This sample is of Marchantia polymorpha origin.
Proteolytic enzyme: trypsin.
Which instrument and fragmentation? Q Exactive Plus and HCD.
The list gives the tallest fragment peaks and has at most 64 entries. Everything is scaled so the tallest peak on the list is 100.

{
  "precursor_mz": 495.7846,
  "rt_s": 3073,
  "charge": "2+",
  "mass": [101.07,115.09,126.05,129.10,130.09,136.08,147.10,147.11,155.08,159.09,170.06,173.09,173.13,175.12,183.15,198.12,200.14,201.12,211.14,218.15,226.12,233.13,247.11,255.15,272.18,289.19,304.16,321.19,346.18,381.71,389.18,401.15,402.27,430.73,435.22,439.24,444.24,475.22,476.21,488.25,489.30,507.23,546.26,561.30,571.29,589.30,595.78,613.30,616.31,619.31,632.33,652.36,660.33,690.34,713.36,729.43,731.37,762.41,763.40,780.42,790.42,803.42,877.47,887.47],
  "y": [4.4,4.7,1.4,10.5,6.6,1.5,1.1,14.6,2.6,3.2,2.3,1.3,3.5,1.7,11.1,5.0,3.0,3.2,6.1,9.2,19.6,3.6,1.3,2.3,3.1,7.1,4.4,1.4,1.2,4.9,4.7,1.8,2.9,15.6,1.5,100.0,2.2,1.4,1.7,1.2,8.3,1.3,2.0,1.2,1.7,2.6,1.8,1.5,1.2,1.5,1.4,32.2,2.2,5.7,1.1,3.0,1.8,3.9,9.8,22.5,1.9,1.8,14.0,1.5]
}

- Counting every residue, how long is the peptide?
  9 residues long.

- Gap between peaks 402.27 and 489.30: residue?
  Gap 87.03: serine (S), residue mass 87.03.

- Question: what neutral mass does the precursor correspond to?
  First m/z − 1.00728, then × 2: 989.555 Da.

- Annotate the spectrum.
  147.11 -> y_1 +K, 218.15 -> y_2 +A, 289.19 -> y_3 +A, 402.27 -> y_4 +L, 489.30 -> y_5 +S, 652.36 -> y_6 +Y, 780.42 -> y_7 +Q, 877.47 -> y_8 +P, 439.24 -> y_8++, 211.14 -> b_2 +LP, 589.30 -> b_5 +QYS, 129.10 -> y_1-H2O, 130.09 -> y_1-NH3, 201.12 -> y_2-NH3, 762.41 -> y_7-H2O, 763.40 -> y_7-NH3, 381.71 -> y_7-H2O++, 430.73 -> y_8-NH3++, 321.19 -> b_3-H2O, 571.29 -> b_5-H2O, 183.15 -> a_2, 561.30 -> a_5, 198.12 -> int(PQ-CO), 226.12 -> int(PQ), 389.18 -> int(PQY), 435.22 -> int(YSLA), 476.21 -> int(PQYS), 660.33 -> int(PQYSLA), 101.07 -> imm(Q), 136.08 -> imm(Y)

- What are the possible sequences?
  LPQYSLAAK
Confidence: 0.99